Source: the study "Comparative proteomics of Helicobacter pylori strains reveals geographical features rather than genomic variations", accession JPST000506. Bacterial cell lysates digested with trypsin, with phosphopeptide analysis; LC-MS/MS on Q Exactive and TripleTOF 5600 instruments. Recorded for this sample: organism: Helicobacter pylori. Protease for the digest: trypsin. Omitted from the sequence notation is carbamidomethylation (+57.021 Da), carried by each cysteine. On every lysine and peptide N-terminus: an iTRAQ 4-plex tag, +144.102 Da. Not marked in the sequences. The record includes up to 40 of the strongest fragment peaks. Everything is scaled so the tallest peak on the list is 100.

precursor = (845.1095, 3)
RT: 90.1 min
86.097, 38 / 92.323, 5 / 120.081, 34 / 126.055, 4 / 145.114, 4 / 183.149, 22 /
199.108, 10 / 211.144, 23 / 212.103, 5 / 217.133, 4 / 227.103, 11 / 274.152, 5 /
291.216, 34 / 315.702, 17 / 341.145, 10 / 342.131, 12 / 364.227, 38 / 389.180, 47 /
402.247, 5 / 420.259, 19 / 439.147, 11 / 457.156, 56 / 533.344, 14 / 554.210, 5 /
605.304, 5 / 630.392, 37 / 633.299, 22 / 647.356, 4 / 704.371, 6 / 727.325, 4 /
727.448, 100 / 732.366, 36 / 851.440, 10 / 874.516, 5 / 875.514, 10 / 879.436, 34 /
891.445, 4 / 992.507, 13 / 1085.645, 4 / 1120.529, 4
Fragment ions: 291.22 is y1 +K, 420.26 is y2 +E, 533.34 is y3 +I, 630.39 is y4 +P, 315.70 is y4++, 727.45 is y5 +P, 364.23 is y5++, 874.52 is y6 +F, 274.15 is b1 +E, 389.18 is b2 +D, 633.30 is b4 +PF, 732.37 is b5 +V, 879.44 is b6 +F, 402.25 is y2-H2O, 605.30 is a4, 704.37 is a5, 851.44 is a6, 183.15 is internal IP-CO, 199.11 is internal PE-CO, 211.14 is internal IP, 227.10 is internal PE, 342.13 is internal PED, 457.16 is internal PEDD, 554.21 is internal PEDDP, 86.10 is immonium L/I, 120.08 is immonium F, 875.51 is y6 13C
Sequence: EDPFVFIPEDDPLFPPIEK picked at isotope +1, very strong
PTMs: only the fixed ones | Elemental formula: C116[13C]6H178N22[15N]2O34 | Matched intensity: 89% | Cleavages seen: 11 of 18